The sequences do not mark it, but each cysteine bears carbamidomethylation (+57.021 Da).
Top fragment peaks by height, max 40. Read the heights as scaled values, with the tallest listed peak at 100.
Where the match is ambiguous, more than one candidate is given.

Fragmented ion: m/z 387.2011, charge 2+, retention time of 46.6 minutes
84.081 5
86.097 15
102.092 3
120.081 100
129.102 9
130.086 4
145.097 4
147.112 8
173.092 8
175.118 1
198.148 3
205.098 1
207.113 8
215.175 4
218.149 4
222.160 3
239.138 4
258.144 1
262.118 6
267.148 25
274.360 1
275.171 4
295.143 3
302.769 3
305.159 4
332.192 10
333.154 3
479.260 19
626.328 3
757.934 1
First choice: FFFGGAK
P(correct): 99%
Close rivals: none close
Modified residues: none
Formula: C40H52N8O8
Calculated mass: 772.3908 Da
Backbone bonds with an ion: 6 of 6
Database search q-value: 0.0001
From protein: Cytochrome b5 (Cyt-b5, Q9V4N3)
Residues whose order the peaks leave open: none
Fragment matches: 84.08 is imm. K-NH3, 120.08 is imm. F, 129.10 is y1-H2O+, 130.09 is y1-NH3+, 147.11 is y1+, 205.10 is internal FG, 218.15 is y2+, 258.14 is y3-NH3+, 262.12 is internal FGG, 267.15 is a2+, 275.17 is y3+, 295.14 is b2+, 332.19 is y4+, 333.15 is internal FGGA, 479.26 is y5+, 626.33 is y6+

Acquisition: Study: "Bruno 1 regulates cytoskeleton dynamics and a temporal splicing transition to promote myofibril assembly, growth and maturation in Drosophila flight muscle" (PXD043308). This one is from Drosophila melanogaster. The digesting enzyme was trypsin. Fragmentation by HCD; spectra measured on Q Exactive HF.